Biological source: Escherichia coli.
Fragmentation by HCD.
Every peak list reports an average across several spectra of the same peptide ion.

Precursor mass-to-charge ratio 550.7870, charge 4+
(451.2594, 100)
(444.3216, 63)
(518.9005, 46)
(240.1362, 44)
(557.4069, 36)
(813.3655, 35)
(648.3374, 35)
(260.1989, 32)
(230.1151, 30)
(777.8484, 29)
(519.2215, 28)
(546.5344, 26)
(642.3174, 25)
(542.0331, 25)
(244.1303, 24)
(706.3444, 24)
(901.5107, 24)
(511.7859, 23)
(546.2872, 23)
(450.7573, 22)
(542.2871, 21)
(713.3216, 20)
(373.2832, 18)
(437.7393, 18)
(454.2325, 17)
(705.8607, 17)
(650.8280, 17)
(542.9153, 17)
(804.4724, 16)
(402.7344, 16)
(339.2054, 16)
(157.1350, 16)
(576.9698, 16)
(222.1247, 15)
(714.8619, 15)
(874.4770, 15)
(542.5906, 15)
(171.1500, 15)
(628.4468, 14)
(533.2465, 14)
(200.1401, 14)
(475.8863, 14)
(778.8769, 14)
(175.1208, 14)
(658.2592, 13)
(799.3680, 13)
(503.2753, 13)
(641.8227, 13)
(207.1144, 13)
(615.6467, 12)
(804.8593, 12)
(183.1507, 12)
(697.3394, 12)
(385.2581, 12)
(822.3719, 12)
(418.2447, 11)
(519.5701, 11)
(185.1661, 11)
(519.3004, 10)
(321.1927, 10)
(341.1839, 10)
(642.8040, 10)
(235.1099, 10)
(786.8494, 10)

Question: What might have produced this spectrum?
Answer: EKVDATKQYDINEAIALLK plus a potassium ion in place of a proton (+37.956 Da), site not determined
ID confidence: 99%

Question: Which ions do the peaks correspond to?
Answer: 240.1362 = b2-H2O; 260.1989 = y2; 339.2054 = b3-H2O; 373.2832 = y3; 444.3216 = y4; 454.2325 = b4-H2O; 503.2753 = y9-NH3^2; 511.7859 = y9^2; 546.2872 = precursor-H2O^4; 546.5344 = precursor-NH3^4; 557.4069 = y5; 576.9698 = y15^3; 628.4468 = y6; 641.8227 = y11-H2O^2; 642.3174 = y11-NH3^2; 648.3374 = y17^3; 650.8280 = y11^2; 705.8607 = y12-H2O^2; 706.3444 = y12-NH3^2; 714.8619 = y12^2; 777.8484 = b13-H2O^2; 786.8494 = b13^2; 813.3655 = b14-H2O^2; 822.3719 = b14^2

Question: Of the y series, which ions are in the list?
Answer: y2, y3, y4, y5, y6, y9, y11, y12, y15 and y17.